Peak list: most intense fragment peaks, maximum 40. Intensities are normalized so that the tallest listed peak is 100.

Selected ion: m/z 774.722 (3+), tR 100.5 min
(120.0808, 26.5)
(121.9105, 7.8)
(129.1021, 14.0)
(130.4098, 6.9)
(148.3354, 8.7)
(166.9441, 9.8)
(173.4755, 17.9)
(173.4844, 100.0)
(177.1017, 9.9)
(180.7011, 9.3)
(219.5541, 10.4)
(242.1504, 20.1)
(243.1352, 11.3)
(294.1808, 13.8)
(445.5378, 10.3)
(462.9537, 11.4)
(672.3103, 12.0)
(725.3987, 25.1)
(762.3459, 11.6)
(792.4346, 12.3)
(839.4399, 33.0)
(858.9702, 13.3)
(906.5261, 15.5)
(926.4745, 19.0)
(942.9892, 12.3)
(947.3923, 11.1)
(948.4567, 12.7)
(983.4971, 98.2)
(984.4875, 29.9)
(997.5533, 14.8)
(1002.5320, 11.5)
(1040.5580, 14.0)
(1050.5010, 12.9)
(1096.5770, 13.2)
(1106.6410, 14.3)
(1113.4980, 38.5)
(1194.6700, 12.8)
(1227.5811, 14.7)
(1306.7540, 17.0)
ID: FGM[Oxidation]DFKEIELIGSGGFGQVFK
Estimated confidence: 90%
PTMs: oxidation on M3
Elemental formula: C108H160N24O31S
Bonds covered: 7 of 20
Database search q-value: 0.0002
Protein: Interferon-induced, double-stranded RNA-activated protein kinase (EIF2AK2, P19525)
Location: 263-283
Order taken from the database: F1-E9, F16-V19, F20-K21
Marked peaks:
- 120.0808: F immonium
- 129.1021: y1-H2O
- 177.1017: a2
- 294.1808: y2
- 725.3987: y6
- 839.4399: y8
- 926.4745: y9
- 983.4971: y10
- 1096.5770: y11
- 1113.4980: b9

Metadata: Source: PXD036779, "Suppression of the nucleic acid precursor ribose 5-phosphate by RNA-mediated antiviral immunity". The sample originates from Homo sapiens. Sample details: strain: HEK293 (PKR suppressed); material: cells; time: 48 h after transfection; extract: GFP-Trap pull-down, tryptic digest. Peptides were produced with trypsin as the protease. Spectrometer: Orbitrap Fusion.